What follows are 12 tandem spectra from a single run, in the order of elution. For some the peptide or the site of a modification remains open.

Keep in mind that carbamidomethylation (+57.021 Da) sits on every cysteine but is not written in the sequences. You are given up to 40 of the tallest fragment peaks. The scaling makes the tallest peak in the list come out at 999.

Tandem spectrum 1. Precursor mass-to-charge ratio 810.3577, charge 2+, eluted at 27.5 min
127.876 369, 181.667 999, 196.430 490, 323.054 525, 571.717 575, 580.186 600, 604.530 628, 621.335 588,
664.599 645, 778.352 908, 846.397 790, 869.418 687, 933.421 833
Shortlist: {"GEAGTGDVSNATTHM(+15.99)R": 0.60, "something else": 0.40}
Peak labels:
mz,ion
846.397,y_7
933.421,y_8
869.418,y_8-CH4SO

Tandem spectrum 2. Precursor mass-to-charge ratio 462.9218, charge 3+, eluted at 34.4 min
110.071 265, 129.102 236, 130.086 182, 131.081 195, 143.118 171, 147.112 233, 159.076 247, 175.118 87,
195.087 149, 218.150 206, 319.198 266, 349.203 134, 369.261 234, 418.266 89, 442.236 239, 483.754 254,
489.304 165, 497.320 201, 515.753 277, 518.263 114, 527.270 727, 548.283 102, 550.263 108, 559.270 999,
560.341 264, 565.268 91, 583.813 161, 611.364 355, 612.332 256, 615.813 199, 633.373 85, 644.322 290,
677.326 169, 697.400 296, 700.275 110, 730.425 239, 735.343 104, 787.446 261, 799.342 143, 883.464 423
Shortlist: {"RLVQNVEYTHK": 0.99}
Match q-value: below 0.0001
Peak labels:
mz,ion
147.112,y_1
548.283,y_4
677.326,y_5
369.261,b_3
497.320,b_4
611.364,b_5
129.102,y_1-H2O
130.086,y_1-NH3
110.071,Imm-H
Apparently also in the isolation window: TGLSM(+15.99)GEHAAVTAK, 3+, precursor 463.57. Ions: b_2 159.076, y_2 218.150, y_3 319.198, y_4 418.266, y_5 489.304, y_6 560.341, y_7 697.400, y_9 883.464

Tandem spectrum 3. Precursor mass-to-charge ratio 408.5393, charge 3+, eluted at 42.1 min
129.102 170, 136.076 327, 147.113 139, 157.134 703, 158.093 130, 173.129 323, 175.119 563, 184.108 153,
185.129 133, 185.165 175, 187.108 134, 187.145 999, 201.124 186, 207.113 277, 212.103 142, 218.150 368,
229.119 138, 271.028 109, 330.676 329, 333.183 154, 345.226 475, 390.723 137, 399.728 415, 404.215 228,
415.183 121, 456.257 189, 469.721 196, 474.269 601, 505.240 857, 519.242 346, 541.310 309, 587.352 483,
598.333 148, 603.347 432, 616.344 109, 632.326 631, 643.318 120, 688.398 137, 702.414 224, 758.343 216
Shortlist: {"TIAYDEEARR": 0.90}
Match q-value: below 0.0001
Peak labels:
mz,ion
175.119,y_1
330.676,y_5(2+)
469.721,y_7(2+)
505.240,y_8(2+)
158.093,y_1-NH3
643.318,y_5-NH3
758.343,y_6-NH3
187.145,a_2
136.076,Imm-Y

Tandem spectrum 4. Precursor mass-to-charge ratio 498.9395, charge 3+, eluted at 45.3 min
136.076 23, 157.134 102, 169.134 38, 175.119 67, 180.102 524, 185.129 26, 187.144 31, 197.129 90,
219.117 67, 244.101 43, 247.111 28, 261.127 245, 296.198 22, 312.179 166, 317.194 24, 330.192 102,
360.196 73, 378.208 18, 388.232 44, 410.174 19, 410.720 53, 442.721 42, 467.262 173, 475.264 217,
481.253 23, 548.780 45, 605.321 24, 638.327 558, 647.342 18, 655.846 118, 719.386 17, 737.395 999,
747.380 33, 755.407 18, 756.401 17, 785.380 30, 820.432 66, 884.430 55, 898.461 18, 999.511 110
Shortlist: {"AITLVESTRPDHR": 0.90}
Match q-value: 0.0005
Peak labels:
mz,ion
175.119,y_1
312.179,y_2
548.780,y_9(2+)
605.321,y_10(2+)
655.846,y_11(2+)
185.129,b_2
157.134,a_2
Apparently also in the isolation window: LM(+15.99)VYSAAAR, 2+, precursor 499.26. Ions: b_2 261.127, y_3 317.194, b_3 360.196, y_4 388.232, y_5 475.264, y_6 638.327, y_7 737.395, y_8 884.430

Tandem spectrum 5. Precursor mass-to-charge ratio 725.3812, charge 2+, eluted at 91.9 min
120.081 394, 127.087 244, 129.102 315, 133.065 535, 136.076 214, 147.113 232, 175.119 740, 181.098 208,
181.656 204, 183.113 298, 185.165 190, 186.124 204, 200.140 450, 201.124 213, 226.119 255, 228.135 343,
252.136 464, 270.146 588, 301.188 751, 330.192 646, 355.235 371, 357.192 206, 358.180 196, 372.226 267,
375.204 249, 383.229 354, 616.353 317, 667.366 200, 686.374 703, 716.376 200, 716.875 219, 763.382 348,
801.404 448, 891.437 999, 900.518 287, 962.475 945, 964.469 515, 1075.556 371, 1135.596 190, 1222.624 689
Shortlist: {"QVFLAGASGMALER": 0.99}
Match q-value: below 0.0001
Peak labels:
mz,ion
175.119,y_1
763.382,y_7
891.437,y_9
1075.556,y_11
1222.624,y_12
228.135,b_2
375.204,b_3
616.353,b_6
962.475,b_10
357.192,b_3-H2O
358.180,b_3-NH3
200.140,a_2
716.376,prec-H2O(2+)
716.875,prec-NH3(2+)
120.081,Imm-F

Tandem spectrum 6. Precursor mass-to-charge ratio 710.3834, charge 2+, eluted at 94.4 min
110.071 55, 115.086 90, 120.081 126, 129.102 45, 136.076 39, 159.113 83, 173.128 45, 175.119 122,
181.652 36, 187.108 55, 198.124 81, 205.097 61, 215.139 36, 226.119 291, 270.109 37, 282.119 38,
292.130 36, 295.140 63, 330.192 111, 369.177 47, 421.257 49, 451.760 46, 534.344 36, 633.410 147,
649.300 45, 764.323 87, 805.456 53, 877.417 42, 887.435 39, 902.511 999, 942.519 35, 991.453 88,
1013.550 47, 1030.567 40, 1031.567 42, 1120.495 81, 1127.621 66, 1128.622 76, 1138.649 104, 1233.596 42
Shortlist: {"FGSPQPGDVIVFR selected as M+1": 0.90}
Peak labels:
mz,ion
175.119,y_1
421.257,y_3
534.344,y_4
633.410,y_5
805.456,y_7
902.511,y_8
451.760,y_8(2+)
1030.567,y_9
1127.621,y_10
205.097,b_2
292.130,b_3
1013.550,y_9-NH3
198.124,PQ-CO internal
226.119,PQ internal
270.109,PGD internal
369.177,PGDV internal
120.081,Imm-F
1031.567,y_9+i
1128.622,y_10+i

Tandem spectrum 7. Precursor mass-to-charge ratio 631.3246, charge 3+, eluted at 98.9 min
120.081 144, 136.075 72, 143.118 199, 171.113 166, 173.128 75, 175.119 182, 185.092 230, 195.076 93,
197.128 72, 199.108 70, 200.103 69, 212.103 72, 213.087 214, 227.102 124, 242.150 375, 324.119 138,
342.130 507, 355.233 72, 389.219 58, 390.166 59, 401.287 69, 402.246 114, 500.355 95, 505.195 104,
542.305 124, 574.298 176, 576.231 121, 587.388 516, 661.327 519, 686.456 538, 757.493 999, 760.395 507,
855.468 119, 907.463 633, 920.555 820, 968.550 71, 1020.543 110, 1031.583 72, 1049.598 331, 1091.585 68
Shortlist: {"AQVCAAWHIAELPAAAGR": 0.90}
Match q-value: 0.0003
Peak labels:
mz,ion
175.119,y_1
542.305,y_6
855.468,y_9
968.550,y_10
200.103,b_2
Apparently also in the isolation window: GLALFVSGDNLR, 2+, precursor 631.35. Ions: b_2 171.113, b_3 242.150, b_4 355.233, y_3 402.246, y_5 574.298, y_6 661.327, y_7 760.395, y_8 907.463, y_9 1020.543, y_10 1091.585

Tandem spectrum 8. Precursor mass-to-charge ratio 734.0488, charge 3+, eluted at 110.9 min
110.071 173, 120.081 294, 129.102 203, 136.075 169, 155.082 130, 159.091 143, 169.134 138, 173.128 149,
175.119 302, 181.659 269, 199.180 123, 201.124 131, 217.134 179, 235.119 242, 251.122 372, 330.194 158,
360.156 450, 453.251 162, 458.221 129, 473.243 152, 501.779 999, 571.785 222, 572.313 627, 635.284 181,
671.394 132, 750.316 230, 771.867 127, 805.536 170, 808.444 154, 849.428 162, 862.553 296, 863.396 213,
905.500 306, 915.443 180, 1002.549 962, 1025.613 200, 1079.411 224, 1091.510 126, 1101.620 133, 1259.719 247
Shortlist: {"MFEEFKEPHYGPPPLLLR": 0.90}
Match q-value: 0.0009
Peak labels:
mz,ion
175.119,y_1
805.536,y_7
862.553,y_8
1025.613,y_9
1259.719,y_11
251.122,a_2
110.071,Imm-H
120.081,Imm-F
136.075,Imm-Y
Apparently also in the isolation window: TM(+15.99)HFGDGTSEPFDLLAVVPPHVPSAAAR, 4+, precursor 734.62. Ions: y_6 572.313, y_8 808.444, y_9 905.500, y_10 1002.549, b_10 1079.411, y_11 1101.620

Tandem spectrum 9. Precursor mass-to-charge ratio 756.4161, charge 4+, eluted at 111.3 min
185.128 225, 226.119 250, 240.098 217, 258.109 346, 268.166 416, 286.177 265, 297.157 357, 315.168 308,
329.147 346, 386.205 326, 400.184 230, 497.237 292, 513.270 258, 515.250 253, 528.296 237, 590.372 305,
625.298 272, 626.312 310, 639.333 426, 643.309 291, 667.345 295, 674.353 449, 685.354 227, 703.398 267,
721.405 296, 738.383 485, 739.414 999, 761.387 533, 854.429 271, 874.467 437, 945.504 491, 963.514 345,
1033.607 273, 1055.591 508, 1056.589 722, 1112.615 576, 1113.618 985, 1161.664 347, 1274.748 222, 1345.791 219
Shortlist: {"ILM(+15.99)HQPLGGVTGSAADIAIQAEQFAVIKK": 0.60, "something else": 0.40}
Peak labels:
mz,ion
1033.607,y_9
1161.664,y_10
1274.748,y_11
1345.791,y_12
639.333,b_5
963.514,b_9
945.504,b_9-H2O

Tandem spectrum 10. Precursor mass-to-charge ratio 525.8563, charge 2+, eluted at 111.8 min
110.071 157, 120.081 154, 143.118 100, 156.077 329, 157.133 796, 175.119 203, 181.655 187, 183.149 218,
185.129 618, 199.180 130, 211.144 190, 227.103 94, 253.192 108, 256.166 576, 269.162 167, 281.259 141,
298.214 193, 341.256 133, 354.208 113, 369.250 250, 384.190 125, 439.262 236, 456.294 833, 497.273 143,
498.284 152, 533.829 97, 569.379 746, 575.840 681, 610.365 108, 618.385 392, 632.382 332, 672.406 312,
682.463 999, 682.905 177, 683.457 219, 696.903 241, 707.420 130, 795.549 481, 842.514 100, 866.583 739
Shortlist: {"ALALLLPALR": 0.99}
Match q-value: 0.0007
Peak labels:
mz,ion
175.119,y_1
456.294,y_4
569.379,y_5
682.463,y_6
795.549,y_7
866.583,y_8
185.129,b_2
256.166,b_3
369.250,b_4
157.133,a_2
341.256,a_4
183.149,LP-CO internal
211.144,LP internal
298.214,LAL internal

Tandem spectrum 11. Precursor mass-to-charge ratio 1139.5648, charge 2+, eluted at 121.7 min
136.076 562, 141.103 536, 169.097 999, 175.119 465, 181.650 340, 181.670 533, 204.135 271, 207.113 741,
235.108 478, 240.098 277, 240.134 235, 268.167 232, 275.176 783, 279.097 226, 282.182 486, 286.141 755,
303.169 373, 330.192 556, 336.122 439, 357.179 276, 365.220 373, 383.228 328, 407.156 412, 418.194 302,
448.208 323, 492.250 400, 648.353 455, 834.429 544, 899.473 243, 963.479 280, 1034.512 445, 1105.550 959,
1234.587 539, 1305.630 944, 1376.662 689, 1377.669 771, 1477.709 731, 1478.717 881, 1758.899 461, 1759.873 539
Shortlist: {"AYDGLPALTAAEAAEWMVTAAR": 0.99}
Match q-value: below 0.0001
Peak labels:
mz,ion
175.119,y_1
648.353,y_6
834.429,y_7
963.479,y_8
1034.512,y_9
1105.550,y_10
1234.587,y_11
1305.630,y_12
1376.662,y_13
1477.709,y_14
1758.899,y_17
235.108,b_2
407.156,b_4
207.113,a_2
141.103,PA-CO internal
169.097,PA internal
268.167,GLP internal
279.097,YD internal
282.182,LPA internal
286.141,DGL internal
336.122,YDG internal
383.228,PALT internal
136.076,Imm-Y
1377.669,y_13+i
1478.717,y_14+i

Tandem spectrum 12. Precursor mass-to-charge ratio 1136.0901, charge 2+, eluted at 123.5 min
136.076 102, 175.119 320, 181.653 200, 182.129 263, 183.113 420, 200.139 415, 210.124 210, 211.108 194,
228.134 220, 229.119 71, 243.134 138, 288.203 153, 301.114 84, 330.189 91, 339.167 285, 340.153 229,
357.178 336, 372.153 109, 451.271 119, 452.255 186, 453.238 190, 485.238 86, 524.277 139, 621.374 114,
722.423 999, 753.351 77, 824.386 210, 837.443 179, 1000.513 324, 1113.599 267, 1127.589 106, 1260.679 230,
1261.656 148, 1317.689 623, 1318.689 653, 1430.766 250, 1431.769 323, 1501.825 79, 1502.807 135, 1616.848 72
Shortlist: {"QVELADNALGFLYDTGLYLR": 0.99}
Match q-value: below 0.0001
Peak labels:
mz,ion
175.119,y_1
288.203,y_2
451.271,y_3
621.374,y_5
722.423,y_6
837.443,y_7
1000.513,y_8
1113.599,y_9
1260.679,y_10
1317.689,y_11
1430.766,y_12
1501.825,y_13
228.134,b_2
357.178,b_3
210.124,b_2-H2O
211.108,b_2-NH3
339.167,b_3-H2O
340.153,b_3-NH3
452.255,b_4-H2O
453.238,b_4-NH3
524.277,b_5-NH3
753.351,b_7-NH3
824.386,b_8-NH3
200.139,a_2
1127.589,prec-NH3(2+)
229.119,VE internal
243.134,EL internal
301.114,ADN internal
372.153,ADNA internal
136.076,Imm-Y
1318.689,y_11+i
1431.769,y_12+i

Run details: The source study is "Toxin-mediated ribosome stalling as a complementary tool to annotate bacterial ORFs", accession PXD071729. Derived from Mycobacterium tuberculosis H37Rv. The proteins underwent trypsin digestion. Instrument used: Orbitrap Eclipse.